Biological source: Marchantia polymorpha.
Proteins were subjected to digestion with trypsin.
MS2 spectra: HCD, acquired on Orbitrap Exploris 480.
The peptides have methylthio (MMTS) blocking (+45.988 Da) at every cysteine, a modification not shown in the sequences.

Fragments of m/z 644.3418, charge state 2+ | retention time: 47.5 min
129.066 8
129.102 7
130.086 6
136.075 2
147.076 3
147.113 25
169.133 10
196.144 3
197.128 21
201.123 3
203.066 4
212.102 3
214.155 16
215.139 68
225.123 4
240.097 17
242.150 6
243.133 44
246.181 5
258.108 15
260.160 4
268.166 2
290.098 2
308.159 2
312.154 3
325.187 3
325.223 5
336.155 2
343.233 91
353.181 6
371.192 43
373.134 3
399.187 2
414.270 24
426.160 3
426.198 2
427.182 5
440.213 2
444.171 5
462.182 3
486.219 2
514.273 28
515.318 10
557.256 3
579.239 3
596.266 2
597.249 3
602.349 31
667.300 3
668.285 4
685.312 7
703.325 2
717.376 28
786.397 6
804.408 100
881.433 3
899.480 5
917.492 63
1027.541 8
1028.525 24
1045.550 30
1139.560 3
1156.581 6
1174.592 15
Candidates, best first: {"IEQLSDSTAPVK": "99%"}
PTMs: none
Molecular formula: C55H94N14O21
Theoretical neutral mass: 1286.6718 Da
Explained intensity: 89%
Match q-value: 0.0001
Protein's organism: Marchantia polymorpha
Peak labels: y8 at 804.408, y3 at 343.233, a2 at 215.139, y9 at 917.492, b2 at 243.133, b3 at 371.192, y6 at 602.349, y10 at 1045.550, y10-H2O 2+ at 514.273, y7 at 717.376, y1 at 147.113, y10-NH3 at 1028.525, y4 at 414.270, internal-PV at 197.128, internal-EQ-H2O at 240.097, internal-QL-CO at 214.155, internal-EQ at 258.108, y11 at 1174.592, y5 at 515.318, internal-PV-CO at 169.133, y10-H2O at 1027.541, y1-H2O at 129.102, b3-H2O at 353.181, y1-NH3 at 130.086, y8-H2O at 786.397, internal-QL at 242.150, y11-H2O at 1156.581, y9-H2O at 899.480, y3-H2O at 325.223, y2 at 246.181, internal-SD at 203.066, b2-H2O at 225.123, internal-LS at 201.123, internal-SDS at 290.098, internal-APV at 268.166